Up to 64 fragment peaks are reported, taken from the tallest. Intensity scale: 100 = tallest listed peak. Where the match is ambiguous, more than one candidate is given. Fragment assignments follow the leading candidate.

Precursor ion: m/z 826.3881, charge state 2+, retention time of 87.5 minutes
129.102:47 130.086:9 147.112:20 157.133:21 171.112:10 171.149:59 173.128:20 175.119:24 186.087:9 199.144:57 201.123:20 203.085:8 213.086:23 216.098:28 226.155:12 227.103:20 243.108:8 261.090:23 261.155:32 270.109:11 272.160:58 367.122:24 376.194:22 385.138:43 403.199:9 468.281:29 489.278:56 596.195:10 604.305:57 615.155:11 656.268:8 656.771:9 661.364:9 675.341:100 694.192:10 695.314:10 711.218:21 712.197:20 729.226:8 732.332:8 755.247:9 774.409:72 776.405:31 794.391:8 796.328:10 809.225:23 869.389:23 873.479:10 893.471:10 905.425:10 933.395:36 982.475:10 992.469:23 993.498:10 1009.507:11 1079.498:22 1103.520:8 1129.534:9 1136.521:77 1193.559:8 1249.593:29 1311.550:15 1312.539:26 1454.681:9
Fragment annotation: 147.112 is y1+, 261.155 is y2+, 796.328 is y6+, 933.395 is y7+, 1193.559 is y9+, 199.144 is b2+, 129.102 is y1-H2O+, 130.086 is y1-NH3+, 732.332 is y6-CH4SO+, 869.389 is y7-CH4SO+, 982.475 is y8-CH4SO+, 171.149 is a2+, 794.391 is p-CH4SO++
Candidates: {"VVMEFLHEC(+57.02)M(+15.99)VNK": "99%"}
PTMs: carbamidomethylation on C9 and oxidation on M10 | Formula: C71H114N18O21S3 | Precursor error: +2.9 ppm | Explained intensity: 22% | Bond coverage: 6 of 12 | Stretches of unproven order: M3-E4, F5-L6, E8-V11

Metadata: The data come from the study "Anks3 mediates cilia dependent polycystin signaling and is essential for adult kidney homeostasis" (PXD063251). The sample analysed here came from Mus musculus. Experimental condition: strain: Pkd1 flox/flox; Pax8rtTA; TetOCre; material: primary kidney cell culture; extract: anti-Anks3 immunoprecipitate, 75 kDa gel band. Proteolytic enzyme: trypsin. Note that the instrument was Q Exactive Plus.